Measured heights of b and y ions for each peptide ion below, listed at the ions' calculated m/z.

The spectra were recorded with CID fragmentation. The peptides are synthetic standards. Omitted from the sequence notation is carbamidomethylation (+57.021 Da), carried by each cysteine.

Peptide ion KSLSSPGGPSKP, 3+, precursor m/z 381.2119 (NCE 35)
116.071	6	y1
165.113	1	b3²⁺
166.102	1	y3²⁺
214.629	38	y4²⁺
216.134	4	b2
243.140	32	y5²⁺
244.166	3	y2
252.145	1	b5²⁺
271.650	1	y6²⁺
300.671	8	b6²⁺
320.177	100	y7²⁺
329.182	28	b7²⁺
329.218	28	b3
331.198	6	y3
357.693	74	b8²⁺
363.693	13	y8²⁺
406.219	2	b9²⁺
407.209	3	y9²⁺
416.250	5	b4
428.250	62	y4
449.735	4	b10²⁺
463.751	2	y10²⁺
485.272	30	y5
503.282	53	b5
507.267	2	y11²⁺
513.783	26	b11²⁺
542.293	26	y6
600.335	1	b6
639.346	3	y7
657.357	13	b7
714.378	12	b8
726.378	1	y8
813.410	1	y9
898.463	1	b10

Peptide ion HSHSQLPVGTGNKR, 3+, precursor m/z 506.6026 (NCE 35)
152.111	1	y2²⁺
175.119	4	y1
181.582	1	b3²⁺
209.132	1	y3²⁺
225.098	12	b2
237.643	1	y4²⁺
288.167	2	y5²⁺
289.128	12	b5²⁺
303.214	1	y2
316.677	6	y6²⁺
345.670	18	b6²⁺
362.157	2	b3
366.212	2	y7²⁺
394.196	21	b7²⁺
414.738	100	y8²⁺
417.257	5	y3
443.730	14	b8²⁺
471.280	17	y9²⁺
472.241	7	b9²⁺
474.278	29	y4
522.765	4	b10²⁺
575.326	6	y5
577.248	7	b5
578.825	16	y11²⁺
608.297	3	b12²⁺
632.347	24	y6
647.355	45	y12²⁺
672.344	17	b13²⁺
690.332	34	b6
731.416	8	y7
787.385	1	b7
828.469	27	y8
886.453	2	b8
941.553	1	y9
943.474	1	b9
1044.522	1	b10
1069.611	1	y10
1101.544	1	b11
1215.587	1	b12

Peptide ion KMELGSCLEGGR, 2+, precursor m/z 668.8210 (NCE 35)
232.140	1	y2
260.143	6	b2
289.162	17	y3
323.665	1	b6²⁺
346.163	1	y6²⁺
389.185	8	b3
403.680	1	b7²⁺
418.190	10	y8²⁺
418.204	10	y4
460.222	1	b8²⁺
474.732	4	y9²⁺
502.269	16	b4
531.289	12	y5
539.253	1	y10²⁺
553.254	30	b10²⁺
559.291	7	b5
604.774	8	y11²⁺
646.323	11	b6
691.319	15	y6
778.351	26	y7
806.354	3	b7
835.373	100	y8
919.438	7	b8
948.457	64	y9
1048.480	19	b9
1077.499	68	y10
1105.502	4	b10
1162.523	4	b11
1208.540	61	y11

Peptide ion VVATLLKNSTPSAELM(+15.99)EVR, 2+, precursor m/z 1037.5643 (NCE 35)
371.229	3	b4
403.230	2	y3
484.313	12	b5
514.311	2	b10²⁺
524.261	5	y9²⁺
550.265	6	y4
597.397	22	b6
618.300	2	y11²⁺
663.349	10	y5
675.322	1	y12²⁺
706.393	2	b14²⁺
725.492	11	b7
762.935	1	b15²⁺
792.392	11	y6
836.453	4	b16²⁺
839.535	24	b8
852.453	14	y15²⁺
863.429	20	y7
902.977	11	y16²⁺
926.567	17	b9
950.461	8	y8
950.508	8	b18²⁺
988.030	15	y18²⁺
1027.615	33	b10
1047.514	46	y9
1124.667	12	b11
1148.562	27	y10
1211.699	2	b12
1235.594	42	y11
1349.637	100	y12
1411.779	4	b14
1477.732	36	y13
1524.863	6	b15
1590.816	14	y14
1800.941	3	b17
1875.984	1	y17
1900.010	8	b18